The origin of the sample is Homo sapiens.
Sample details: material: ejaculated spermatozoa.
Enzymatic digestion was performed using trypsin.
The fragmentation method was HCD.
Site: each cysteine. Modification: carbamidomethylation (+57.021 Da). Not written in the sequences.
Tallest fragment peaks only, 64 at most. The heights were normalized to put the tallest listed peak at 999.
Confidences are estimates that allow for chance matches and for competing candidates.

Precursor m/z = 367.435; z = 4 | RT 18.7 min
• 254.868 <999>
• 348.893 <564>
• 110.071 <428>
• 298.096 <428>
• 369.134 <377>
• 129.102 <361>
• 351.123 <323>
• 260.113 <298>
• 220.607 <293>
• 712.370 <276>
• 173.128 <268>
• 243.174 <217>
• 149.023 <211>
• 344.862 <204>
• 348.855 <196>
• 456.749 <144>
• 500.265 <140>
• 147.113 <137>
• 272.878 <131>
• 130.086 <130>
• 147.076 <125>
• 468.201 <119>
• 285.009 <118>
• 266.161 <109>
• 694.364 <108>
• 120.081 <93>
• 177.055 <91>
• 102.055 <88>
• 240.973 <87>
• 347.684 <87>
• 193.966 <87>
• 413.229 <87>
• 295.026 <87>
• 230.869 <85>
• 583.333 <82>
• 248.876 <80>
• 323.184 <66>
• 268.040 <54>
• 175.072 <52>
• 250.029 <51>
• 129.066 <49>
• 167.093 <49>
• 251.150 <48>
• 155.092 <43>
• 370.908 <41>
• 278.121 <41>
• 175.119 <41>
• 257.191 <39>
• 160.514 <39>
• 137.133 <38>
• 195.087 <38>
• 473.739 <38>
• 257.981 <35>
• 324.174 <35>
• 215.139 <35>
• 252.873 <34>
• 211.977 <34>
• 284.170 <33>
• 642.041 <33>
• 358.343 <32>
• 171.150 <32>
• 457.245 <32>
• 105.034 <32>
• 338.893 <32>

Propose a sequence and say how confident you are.
* HCAVSSIENGHKK, high

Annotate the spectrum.
102.055 = E immonium, 110.071 = H immonium, 129.102 = y(1)-H2O, 130.086 = y(1)-NH3, 147.113 = y(1), 278.121 = b(5)^2, 298.096 = b(2), 323.184 = int(GHK), 347.684 = y(6)-H2O^2, 351.123 = b(3)-H2O, 369.134 = b(3), 413.229 = y(7)^2, 456.749 = y(8)^2, 468.201 = b(4), 500.265 = y(9)^2, 583.333 = y(5), 694.364 = y(6)-H2O, 712.370 = y(6)

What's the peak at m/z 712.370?
m/z 712.370 is y(6): the last 6 residues (ENGHKK), charge 1+.

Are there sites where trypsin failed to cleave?
The sequence shows 1: after K12.

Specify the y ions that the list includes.
y1, y5, y6, y7, y8 and y9.